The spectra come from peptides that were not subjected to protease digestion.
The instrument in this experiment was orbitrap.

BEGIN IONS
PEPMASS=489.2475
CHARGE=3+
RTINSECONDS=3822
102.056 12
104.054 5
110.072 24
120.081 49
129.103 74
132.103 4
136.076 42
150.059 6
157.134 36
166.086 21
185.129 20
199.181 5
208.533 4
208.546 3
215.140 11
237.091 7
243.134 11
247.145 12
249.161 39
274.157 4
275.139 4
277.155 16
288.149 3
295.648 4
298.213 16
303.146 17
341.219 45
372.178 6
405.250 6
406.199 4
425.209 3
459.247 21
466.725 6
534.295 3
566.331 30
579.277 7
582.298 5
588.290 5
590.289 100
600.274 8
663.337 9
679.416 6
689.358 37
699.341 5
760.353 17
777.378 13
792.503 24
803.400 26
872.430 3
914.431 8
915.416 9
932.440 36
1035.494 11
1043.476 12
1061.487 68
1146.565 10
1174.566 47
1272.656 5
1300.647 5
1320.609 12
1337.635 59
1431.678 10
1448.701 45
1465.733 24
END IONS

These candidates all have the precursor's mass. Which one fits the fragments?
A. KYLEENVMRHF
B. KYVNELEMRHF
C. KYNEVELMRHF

KYLEENVMRHF, option A. b and y ions that find a matching peak: 18 for A, 9 for B and 9 for C.

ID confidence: almost certain
Assignments:
102.056 → immonium E
104.054 → immonium M
110.072 → immonium H
120.081 → immonium F
136.076 → immonium Y
166.086 → y_1
215.140 → internal LE-CO
243.134 → internal LE
249.161 → internal YL-CO
274.157 → b_2-H2O
275.139 → b_2-NH3
277.155 → internal YL
288.149 → internal MR
295.648 → y_4++
303.146 → y_2
372.178 → internal LEE
405.250 → b_3
406.199 → internal YLE
425.209 → internal MRH
459.247 → y_3
466.725 → y_7++
534.295 → b_4
579.277 → y_9-NH3++
582.298 → b_9++
590.289 → y_4
663.337 → b_5
689.358 → y_5
760.353 → b_6-NH3
777.378 → b_6
803.400 → y_6
914.431 → y_7-H2O
915.416 → y_7-NH3
932.440 → y_7
1043.476 → y_8-H2O
1061.487 → y_8
1146.565 → b_9-NH3
1174.566 → y_9
1272.656 → a_10
1300.647 → b_10
1320.609 → y_10-NH3
1337.635 → y_10
1465.733 → parent